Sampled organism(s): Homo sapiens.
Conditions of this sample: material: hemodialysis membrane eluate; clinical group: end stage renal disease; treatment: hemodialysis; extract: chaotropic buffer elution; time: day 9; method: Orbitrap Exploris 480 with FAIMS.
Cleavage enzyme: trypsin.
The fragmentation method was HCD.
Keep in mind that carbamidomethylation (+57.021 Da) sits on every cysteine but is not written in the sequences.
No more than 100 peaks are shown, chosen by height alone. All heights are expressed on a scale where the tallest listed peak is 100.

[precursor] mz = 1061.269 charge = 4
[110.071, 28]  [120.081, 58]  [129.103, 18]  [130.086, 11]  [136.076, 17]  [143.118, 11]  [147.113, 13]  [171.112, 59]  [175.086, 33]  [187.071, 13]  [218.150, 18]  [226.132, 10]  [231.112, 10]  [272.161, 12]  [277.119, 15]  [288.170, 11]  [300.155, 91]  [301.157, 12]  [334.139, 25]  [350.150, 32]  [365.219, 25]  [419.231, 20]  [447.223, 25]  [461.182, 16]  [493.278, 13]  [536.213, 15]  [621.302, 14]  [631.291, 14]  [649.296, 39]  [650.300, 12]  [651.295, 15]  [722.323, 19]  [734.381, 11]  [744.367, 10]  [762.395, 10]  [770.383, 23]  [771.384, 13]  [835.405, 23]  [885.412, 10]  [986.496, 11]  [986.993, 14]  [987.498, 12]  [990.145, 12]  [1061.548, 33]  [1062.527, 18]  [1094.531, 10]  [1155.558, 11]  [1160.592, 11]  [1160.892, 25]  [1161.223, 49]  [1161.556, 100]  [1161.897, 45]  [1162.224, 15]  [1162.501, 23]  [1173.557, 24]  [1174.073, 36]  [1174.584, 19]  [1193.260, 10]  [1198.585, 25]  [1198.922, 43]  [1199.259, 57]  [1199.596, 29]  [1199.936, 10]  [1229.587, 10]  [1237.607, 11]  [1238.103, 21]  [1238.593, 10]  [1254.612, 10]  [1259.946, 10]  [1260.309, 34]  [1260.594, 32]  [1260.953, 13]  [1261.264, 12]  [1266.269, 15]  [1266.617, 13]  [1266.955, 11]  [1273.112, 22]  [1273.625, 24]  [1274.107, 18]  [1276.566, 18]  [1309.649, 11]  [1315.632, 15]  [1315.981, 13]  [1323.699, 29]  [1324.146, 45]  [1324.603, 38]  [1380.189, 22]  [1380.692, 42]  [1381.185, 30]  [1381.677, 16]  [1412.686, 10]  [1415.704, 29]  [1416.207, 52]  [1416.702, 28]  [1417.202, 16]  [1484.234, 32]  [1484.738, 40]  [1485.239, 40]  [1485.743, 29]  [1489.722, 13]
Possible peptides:
1) LGEFW[Oxidation]LGNDNIHALTAQGTSELRVDLVDFEDNYQFAK | 0.75
Ion assignments: 110.07 (imm. H), 120.08 (imm. F), 129.10 (y1-18), 130.09 (y1-17), 136.08 (imm. Y), 143.12 (a2), 147.11 (y1), 171.11 (b2), 187.07 (internal-GE), 218.15 (y2), 272.16 (a3), 277.12 (internal-EF), 300.16 (b3), 301.16 (b3 13C), 334.14 (internal-GEF), 350.15 (internal-FW[Oxidation]), 365.22 (y3), 419.23 (a4), 447.22 (b4), 493.28 (y4), 536.21 (internal-GEFW[Oxidation]), 621.30 (a5), 631.29 (b5-18), 649.30 (b5), 650.30 (b5 13C), 744.37 (b6-18), 762.40 (b6), 770.38 (y6), 771.38 (y6 13C), 885.41 (y7), 986.50 (y16^2), 986.99 (y16^2 13C), 987.50 (y16^2 13C2), 1094.53 (y18^2), 1160.89 (y31^3), 1161.22 (y31^3 13C), 1161.56 (y31^3 13C2), 1161.90 (y31^3 13C3), 1162.50 (b10), 1173.56 (y20^2), 1198.59 (y32^3), 1198.92 (y32^3 13C), 1199.26 (y32^3 13C2), 1199.60 (y32^3 13C3), 1237.61 (y21^2), 1238.10 (y21^2 13C), 1273.11 (y22^2), 1276.57 (y10), 1380.19 (y24^2), 1380.69 (y24^2 13C), 1381.19 (y24^2 13C2), 1381.68 (y24^2 13C3), 1412.69 (b12), 1415.70 (y25^2), 1416.21 (y25^2 13C), 1416.70 (y25^2 13C2), 1417.20 (y25^2 13C3), 1484.23 (y26^2), 1484.74 (y26^2 13C), 1485.24 (y26^2 13C2), 1485.74 (y26^2 13C3)